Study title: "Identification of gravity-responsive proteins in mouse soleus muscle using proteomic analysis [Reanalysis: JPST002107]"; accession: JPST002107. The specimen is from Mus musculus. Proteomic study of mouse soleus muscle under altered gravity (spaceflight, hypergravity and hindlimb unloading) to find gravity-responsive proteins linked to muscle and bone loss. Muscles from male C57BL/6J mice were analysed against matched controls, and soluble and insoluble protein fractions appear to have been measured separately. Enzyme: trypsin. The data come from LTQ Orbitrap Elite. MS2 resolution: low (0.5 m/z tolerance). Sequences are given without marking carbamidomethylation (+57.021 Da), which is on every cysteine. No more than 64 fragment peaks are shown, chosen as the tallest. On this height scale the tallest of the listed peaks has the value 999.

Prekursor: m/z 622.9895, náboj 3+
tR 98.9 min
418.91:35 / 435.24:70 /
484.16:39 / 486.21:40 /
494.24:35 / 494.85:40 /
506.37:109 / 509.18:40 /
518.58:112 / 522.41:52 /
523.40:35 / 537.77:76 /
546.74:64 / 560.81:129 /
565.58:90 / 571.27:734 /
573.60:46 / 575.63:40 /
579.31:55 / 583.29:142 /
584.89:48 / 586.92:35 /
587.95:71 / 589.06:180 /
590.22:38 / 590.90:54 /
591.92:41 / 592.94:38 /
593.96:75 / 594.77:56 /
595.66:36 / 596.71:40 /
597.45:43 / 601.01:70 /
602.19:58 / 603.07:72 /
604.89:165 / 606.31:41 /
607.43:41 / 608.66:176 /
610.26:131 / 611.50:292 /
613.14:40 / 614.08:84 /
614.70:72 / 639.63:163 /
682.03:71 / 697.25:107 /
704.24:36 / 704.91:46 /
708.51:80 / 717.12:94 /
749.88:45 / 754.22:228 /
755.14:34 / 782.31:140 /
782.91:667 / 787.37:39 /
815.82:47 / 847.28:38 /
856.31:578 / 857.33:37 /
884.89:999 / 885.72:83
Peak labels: 435.24 [y3], 506.37 [y4], 518.58 [y8^2+], 571.27 [y14^3+], 583.29 [y9^2+], 639.63 [y10^2+], 697.25 [y11^2+], 717.12 [b13^2+], 754.22 [y12^2+], 782.31 [y13^2+], 856.31 [y14^2+], 884.89 [y15^2+]
ID: VGFGNDLERMELAFLR (near certain)
PTMs: none; Formula: C83H131N23O24S; Share of listed intensity explained: 46%; Bonds covered: 10 of 15; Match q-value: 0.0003; Precursor neutral mass: 1865.947 Da; Order taken from the database: R9-L12, F14-R16